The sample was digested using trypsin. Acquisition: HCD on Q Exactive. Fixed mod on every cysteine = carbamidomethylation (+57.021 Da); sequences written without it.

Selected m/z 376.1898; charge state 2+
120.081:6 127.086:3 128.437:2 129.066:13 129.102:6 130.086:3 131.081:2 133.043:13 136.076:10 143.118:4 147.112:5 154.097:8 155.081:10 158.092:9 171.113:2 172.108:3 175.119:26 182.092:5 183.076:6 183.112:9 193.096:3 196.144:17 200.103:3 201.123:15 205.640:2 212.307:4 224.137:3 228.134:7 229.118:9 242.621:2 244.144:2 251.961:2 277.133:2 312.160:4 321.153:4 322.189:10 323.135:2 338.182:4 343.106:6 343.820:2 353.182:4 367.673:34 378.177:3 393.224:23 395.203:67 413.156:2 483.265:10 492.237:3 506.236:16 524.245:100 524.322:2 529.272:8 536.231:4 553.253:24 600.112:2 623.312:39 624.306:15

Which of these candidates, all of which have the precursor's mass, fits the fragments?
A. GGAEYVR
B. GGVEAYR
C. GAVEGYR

C
Matched b and y ion counts: 1 for A, 2 for B and 8 for C.

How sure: confident, 99%
Marked peaks: 175.12 [y1 +R], 338.18 [y2 +Y], 395.20 [y3 +G], 524.25 [y4 +E], 623.31 [y5 +V], 312.16 [y5^2], 129.07 [b2 +GA], 228.13 [b3 +V], 158.09 [y1-NH3], 321.15 [y2-NH3], 378.18 [y3-NH3], 506.24 [y4-H2O], 367.67 [prec-NH3^2], 143.12 [internal AV-CO], 171.11 [internal AV], 201.12 [internal VE-CO], 229.12 [internal VE], 136.08 [Imm-Y]